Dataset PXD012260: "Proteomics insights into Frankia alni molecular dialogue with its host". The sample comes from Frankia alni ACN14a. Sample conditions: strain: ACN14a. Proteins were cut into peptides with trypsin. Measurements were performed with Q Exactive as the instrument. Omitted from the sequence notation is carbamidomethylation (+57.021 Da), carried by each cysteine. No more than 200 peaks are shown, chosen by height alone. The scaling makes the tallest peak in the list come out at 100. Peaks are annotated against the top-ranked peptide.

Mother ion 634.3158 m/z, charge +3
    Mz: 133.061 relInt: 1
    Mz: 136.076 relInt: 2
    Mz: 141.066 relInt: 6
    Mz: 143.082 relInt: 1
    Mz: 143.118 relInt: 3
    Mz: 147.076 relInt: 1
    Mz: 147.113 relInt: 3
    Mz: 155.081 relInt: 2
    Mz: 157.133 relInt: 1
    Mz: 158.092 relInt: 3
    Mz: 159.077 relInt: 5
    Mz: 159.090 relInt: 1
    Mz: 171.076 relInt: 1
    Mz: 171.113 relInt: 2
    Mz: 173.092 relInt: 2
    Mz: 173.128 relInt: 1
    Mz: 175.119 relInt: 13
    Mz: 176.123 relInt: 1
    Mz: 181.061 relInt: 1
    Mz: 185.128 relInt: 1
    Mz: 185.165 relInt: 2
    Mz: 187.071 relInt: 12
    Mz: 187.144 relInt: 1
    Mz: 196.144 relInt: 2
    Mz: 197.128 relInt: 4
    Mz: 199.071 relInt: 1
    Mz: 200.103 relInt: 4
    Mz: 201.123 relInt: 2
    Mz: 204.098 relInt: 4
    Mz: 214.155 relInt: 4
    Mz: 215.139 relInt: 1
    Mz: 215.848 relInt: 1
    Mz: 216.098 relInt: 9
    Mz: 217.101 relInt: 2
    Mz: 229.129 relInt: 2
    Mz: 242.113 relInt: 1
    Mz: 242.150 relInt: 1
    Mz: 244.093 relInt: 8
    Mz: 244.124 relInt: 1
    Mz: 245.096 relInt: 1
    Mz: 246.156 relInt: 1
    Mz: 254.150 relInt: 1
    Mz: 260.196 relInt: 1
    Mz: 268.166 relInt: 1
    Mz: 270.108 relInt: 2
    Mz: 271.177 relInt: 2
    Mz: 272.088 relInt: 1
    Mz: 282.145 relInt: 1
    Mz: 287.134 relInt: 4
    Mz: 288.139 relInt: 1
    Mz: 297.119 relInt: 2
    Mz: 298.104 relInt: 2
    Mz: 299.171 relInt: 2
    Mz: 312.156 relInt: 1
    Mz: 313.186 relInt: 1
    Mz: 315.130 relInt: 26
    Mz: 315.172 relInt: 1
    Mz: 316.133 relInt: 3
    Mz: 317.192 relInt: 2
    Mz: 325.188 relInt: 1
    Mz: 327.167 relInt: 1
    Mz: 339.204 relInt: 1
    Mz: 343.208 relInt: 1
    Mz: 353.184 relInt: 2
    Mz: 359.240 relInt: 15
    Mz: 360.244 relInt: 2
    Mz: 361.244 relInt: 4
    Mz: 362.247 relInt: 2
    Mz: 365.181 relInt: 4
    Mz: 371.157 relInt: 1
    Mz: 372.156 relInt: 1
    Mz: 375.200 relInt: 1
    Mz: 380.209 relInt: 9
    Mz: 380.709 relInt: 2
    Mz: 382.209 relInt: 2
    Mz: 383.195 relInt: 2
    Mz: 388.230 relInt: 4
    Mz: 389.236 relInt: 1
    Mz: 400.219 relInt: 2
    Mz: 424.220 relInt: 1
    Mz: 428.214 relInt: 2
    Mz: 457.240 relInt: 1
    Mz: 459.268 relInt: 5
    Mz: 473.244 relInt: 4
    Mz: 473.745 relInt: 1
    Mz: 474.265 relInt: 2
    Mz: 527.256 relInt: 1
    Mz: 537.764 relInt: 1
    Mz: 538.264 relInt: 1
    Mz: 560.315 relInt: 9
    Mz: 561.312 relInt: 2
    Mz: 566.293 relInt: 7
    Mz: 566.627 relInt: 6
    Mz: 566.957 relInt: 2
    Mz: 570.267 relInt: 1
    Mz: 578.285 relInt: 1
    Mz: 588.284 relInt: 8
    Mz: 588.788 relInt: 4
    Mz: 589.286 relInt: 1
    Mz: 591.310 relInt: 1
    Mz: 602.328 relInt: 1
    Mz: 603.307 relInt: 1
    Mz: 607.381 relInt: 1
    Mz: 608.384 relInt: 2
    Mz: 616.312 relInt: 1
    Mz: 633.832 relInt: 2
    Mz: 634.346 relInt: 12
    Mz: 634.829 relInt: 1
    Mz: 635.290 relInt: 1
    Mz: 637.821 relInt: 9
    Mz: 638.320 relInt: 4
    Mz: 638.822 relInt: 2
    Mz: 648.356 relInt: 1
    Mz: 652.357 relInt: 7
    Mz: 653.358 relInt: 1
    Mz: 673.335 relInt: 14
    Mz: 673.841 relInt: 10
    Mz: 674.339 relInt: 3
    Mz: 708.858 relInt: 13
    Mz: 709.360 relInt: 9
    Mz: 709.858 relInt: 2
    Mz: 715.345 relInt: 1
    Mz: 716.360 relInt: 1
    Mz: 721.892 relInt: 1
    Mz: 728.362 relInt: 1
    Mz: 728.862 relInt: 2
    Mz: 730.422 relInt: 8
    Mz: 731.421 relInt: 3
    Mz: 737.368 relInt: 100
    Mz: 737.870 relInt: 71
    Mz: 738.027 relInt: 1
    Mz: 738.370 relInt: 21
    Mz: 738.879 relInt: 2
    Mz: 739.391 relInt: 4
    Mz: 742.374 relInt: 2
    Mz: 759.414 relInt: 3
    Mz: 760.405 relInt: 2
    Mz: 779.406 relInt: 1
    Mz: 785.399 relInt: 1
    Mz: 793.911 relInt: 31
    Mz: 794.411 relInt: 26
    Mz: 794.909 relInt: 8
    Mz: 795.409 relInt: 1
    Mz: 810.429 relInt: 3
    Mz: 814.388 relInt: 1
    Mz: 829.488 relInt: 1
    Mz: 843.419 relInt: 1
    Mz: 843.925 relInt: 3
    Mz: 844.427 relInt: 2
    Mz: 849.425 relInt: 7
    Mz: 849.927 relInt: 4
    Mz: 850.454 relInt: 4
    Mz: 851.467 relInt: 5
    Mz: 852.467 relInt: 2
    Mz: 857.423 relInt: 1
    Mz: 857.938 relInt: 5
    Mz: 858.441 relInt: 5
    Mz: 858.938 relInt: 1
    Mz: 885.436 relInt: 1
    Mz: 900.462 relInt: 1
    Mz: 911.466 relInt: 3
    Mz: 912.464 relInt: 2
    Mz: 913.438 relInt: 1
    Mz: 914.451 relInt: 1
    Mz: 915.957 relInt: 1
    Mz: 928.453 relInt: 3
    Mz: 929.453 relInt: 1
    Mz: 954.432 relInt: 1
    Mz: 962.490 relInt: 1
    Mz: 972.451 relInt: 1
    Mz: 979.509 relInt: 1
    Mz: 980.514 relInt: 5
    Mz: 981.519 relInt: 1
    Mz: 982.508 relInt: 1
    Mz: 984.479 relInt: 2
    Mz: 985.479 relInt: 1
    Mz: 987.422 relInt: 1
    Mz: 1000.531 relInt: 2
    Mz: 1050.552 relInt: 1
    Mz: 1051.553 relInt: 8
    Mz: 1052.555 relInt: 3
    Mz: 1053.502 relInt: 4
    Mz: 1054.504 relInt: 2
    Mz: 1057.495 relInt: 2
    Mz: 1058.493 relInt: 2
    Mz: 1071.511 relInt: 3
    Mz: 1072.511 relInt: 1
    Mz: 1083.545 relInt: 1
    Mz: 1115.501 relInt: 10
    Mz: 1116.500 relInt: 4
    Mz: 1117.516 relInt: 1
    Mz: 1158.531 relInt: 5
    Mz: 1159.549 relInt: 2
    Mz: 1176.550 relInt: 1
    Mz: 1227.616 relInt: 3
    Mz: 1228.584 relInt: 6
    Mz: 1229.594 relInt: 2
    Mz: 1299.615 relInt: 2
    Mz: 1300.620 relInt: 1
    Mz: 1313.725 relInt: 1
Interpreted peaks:
y1: 175.12
y2: 246.16
y3: 359.24
y4: 474.27
y5: 603.31
y6: 759.41
y6^2: 380.21
y8^2: 473.24
y9^2: 537.76
y10^2: 588.28
y11^2: 637.82
y12^2: 673.34
y13^2: 708.86
y14^2: 737.37
y15^2: 793.91
y16^2: 857.94
b2: 187.07
b3: 315.13
b4: 428.21
y1-NH3: 158.09
y2-NH3: 229.13
y4-NH3: 457.24
y8-NH3: 928.45
y9-NH3: 1057.50
y10-NH3: 1158.53
y14-H2O^2: 728.36
y14-NH3^2: 728.86
y15-NH3^2: 785.40
y16-NH3^2: 849.43
b3-H2O: 297.12
b3-NH3: 298.10
b6-H2O: 538.26
a2: 159.08
a3: 287.13
a4: 400.22
int. AA: 143.08
int. IG-CO: 143.12
int. LA-CO: 157.13
int. IG: 171.11
int. LA: 185.13
int. GAA: 200.10
int. QI-CO: 214.16
int. DQ-CO: 216.10
int. QI: 242.15
int. DQ: 244.09
int. QIG: 299.17
int. IGAA: 313.19
y1 isotope: 176.12
int. DQ-CO isotope: 217.10
int. DQ isotope: 245.10
a3 isotope: 288.14
b3 isotope: 316.13
y3 isotope: 360.24
y6^2 isotope: 380.71
y8^2 isotope: 473.75
y10^2 isotope: 588.79
y10^2 2nd isotope: 589.29
y11^2 isotope: 638.32
y11^2 2nd isotope: 638.82
y12^2 isotope: 673.84
y12^2 2nd isotope: 674.34
y13^2 isotope: 709.36
y13^2 2nd isotope: 709.86
y14^2 isotope: 737.87
y14^2 2nd isotope: 738.37
y15^2 isotope: 794.41
y15^2 2nd isotope: 794.91
y15^2 3rd isotope: 795.41
y16-NH3^2 isotope: 849.93
y16^2 isotope: 858.44
y16^2 2nd isotope: 858.94
y8-NH3 isotope: 929.45
y9-NH3 isotope: 1058.49
Match: ADQIGAAVTEADREDLAR (prob. 0.99)
Modified residues: none; Mass error: -1.6 ppm; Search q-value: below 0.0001; Protein: Aminoglycoside phosphotransferase domain-containing protein (FRAAL0871, Q0RSC5); Taxon: Frankia alni; Order taken from the database: A1-D2, A11-D12
Another precursor seems to contribute: VTYSHPEVASVGLTAAAAR/3 at m/z 634.00, with b2 201.12, y3 317.19, y4 388.23, y5 459.27, y6 560.32, y8 730.42, y9 829.49, b8 913.44, b9 984.48, b10 1071.51